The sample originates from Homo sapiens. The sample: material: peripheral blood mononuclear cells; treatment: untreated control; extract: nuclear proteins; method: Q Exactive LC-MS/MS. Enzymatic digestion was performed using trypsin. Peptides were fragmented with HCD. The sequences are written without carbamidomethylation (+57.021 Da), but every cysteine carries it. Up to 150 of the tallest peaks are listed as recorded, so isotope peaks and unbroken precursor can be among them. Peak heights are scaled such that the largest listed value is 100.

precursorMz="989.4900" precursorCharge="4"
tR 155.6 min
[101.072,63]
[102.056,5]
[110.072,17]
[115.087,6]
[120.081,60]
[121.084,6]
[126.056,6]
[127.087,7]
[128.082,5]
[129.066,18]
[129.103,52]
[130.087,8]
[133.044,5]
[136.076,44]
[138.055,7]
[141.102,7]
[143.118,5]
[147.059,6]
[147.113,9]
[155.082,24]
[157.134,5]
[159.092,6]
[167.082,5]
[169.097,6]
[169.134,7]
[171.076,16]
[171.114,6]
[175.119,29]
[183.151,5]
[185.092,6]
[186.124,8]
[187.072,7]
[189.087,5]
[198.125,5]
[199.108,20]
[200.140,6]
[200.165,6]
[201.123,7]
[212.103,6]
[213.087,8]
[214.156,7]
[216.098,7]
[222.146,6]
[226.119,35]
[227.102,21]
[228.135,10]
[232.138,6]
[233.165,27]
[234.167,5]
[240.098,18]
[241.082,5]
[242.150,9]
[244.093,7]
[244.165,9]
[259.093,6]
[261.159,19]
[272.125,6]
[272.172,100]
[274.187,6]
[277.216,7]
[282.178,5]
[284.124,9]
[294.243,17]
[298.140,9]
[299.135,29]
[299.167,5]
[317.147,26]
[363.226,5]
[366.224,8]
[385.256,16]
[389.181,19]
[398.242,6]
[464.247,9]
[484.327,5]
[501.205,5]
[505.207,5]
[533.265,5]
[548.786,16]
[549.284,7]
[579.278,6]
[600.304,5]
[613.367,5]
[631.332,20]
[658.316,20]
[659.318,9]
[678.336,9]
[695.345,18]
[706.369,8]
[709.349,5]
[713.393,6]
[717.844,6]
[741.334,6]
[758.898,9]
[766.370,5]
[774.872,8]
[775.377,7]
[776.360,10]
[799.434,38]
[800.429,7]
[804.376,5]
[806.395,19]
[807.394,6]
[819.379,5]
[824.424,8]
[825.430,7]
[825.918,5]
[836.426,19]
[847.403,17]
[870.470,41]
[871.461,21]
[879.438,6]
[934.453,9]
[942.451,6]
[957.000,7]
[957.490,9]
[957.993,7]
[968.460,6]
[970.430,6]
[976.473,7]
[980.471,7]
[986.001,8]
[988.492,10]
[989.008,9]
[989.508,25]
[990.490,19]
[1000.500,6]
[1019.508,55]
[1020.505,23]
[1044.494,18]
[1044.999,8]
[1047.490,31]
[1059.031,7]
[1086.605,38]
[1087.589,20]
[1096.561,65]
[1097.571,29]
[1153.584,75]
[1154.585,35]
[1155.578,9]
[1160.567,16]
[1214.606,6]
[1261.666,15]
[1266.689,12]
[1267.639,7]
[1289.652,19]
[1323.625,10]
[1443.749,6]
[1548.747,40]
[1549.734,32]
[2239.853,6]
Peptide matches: {"NKLSQQHSQPLPTGPGLEGFEEDGAALGPEAGEEVLPR": 0.90}
Share of listed intensity explained: 36%; Source protein: Bromodomain-containing protein 1 (BRD1, O95696); Organism: Homo sapiens; Order not fixed by the main ion series: N1-L11, P12-G14, P15-E18, G19-F20, E21-L27, P29-E30, G32-E33
Peak assignments: 101.07 = immonium Q | 102.06 = immonium E | 110.07 = immonium H | 120.08 = immonium F | 121.08 = immonium F isotope | 175.12 = y(1) | 212.10 = GPG internal | 226.12 = b(2)-NH3 | 242.15 = ALG internal | 244.09 = DGA internal | 272.17 = y(2) | 284.12 = GPE internal | 298.14 = PEA internal | 385.26 = y(3) | 484.33 = y(4) | 548.79 = y(10) 2+ | 549.28 = y(10) 2+ isotope | 613.37 = y(5) | 631.33 = b(11) 2+ | 706.37 = b(20) 3+ | 758.90 = b(14) 2+ | 799.43 = y(7) | 870.47 = y(8) | 957.00 = b(18) 2+ | 1059.03 = b(20) 2+ | 1096.56 = y(10) | 1097.57 = y(10) isotope | 1153.58 = y(11) | 1154.59 = y(11) isotope | 1155.58 = y(11) 2nd isotope | 1261.67 = b(11)